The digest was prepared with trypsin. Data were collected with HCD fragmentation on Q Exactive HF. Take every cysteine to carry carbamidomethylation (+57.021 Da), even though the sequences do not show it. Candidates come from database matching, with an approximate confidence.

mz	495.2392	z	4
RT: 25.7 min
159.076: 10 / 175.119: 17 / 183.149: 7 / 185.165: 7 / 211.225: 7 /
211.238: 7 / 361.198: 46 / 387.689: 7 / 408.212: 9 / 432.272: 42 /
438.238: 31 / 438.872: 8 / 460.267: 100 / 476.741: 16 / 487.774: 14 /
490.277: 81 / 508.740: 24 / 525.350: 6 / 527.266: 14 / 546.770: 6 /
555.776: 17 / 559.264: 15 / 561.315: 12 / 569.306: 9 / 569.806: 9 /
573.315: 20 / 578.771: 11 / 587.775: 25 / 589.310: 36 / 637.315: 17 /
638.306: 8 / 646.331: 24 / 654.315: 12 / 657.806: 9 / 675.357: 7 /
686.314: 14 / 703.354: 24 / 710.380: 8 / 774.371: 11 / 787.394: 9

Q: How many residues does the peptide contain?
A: It has 19 residues.

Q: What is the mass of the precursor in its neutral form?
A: The neutral mass is 1976.928 Da, from (m/z − 1.00728) × 4.

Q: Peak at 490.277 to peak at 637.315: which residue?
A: The residue mass of methionine (M) with oxidation is 147.035, which matches the gap of 147.038.

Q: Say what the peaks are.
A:
mz,ion
175.12,y1 +R
490.28,y4 +PFA
637.32,y5 +M[+15.9949]
774.37,y6 +H
387.69,y6++
508.74,y9++ +GGQ
559.26,y10++ +T
587.78,y11++ +G
361.20,b3 +RFG
460.27,b4 +V
589.31,b5 +E
646.33,b6 +G
703.35,b7 +G
573.32,y5-CH4SO
476.74,y9-CH4SO++
527.27,y10-CH4SO++
555.78,y11-CH4SO++
578.77,y11-H2O++
657.81,y13-H2O++
432.27,a4
561.32,a5
675.36,a7
159.08,int. GT

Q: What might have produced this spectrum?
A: RFGVEGGTGTGGQHM[+15.9949]PFAR
Confidence in the match: 99%

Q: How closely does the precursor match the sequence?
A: Calc. m/z 495.2392, error +0.1 ppm.

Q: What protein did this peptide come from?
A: Endoribonuclease (H16_B1208, Q0K1X6), residues 5 to 23.